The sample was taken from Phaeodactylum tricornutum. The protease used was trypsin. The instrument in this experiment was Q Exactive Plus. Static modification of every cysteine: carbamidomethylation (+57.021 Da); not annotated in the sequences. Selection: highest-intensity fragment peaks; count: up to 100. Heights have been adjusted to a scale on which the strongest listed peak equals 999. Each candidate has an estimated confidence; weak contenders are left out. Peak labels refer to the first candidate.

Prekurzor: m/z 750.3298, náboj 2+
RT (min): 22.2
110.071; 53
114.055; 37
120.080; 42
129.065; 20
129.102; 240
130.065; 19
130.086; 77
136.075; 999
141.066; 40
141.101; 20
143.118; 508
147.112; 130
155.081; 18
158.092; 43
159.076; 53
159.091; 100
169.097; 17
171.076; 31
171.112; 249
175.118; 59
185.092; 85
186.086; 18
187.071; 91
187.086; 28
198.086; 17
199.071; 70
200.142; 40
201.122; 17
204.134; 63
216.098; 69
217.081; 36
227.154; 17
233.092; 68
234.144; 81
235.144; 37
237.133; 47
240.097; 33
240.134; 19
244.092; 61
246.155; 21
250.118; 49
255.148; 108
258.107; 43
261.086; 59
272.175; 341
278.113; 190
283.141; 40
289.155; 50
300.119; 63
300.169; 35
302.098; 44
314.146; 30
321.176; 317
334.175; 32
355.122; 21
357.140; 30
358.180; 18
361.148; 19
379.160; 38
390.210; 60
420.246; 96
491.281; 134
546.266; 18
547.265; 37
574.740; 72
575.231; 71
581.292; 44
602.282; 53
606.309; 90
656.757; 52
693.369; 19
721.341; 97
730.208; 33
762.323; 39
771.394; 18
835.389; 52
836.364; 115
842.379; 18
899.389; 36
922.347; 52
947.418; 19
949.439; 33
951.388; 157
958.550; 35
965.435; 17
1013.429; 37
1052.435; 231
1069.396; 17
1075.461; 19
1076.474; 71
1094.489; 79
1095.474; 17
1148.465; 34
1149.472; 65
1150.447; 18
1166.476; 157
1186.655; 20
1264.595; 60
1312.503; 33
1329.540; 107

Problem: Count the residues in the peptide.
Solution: 14 amino acid residues.

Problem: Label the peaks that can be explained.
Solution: 147.112 y1 | 234.144 y2 | 321.176 y3 | 420.246 y4 | 491.281 y5 | 606.309 y6 | 721.341 y7 | 836.364 y8 | 951.388 y9 | 1052.435 y10 | 1166.476 y11 | 1329.540 y12 | 171.112 b2 | 334.175 b3 | 129.102 y1-H2O | 130.086 y1-NH3 | 1148.465 y11-H2O | 574.740 y11-H2O^2+ | 575.231 y11-NH3^2+ | 1312.503 y12-NH3 | 656.757 y12-NH3^2+ | 143.118 a2 | 159.076 internal DA-CO | 187.071 internal DA | 198.086 internal NT-H2O | 199.071 internal TD-H2O | 216.098 internal NT | 217.081 internal TD | 250.118 internal YN-CO | 278.113 internal YN | 302.098 internal DDA | 361.148 internal YNT-H2O | 379.160 internal YNT | 136.075 Imm-Y

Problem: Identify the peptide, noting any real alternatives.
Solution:
* AVYNTDDDDAVSSK 99%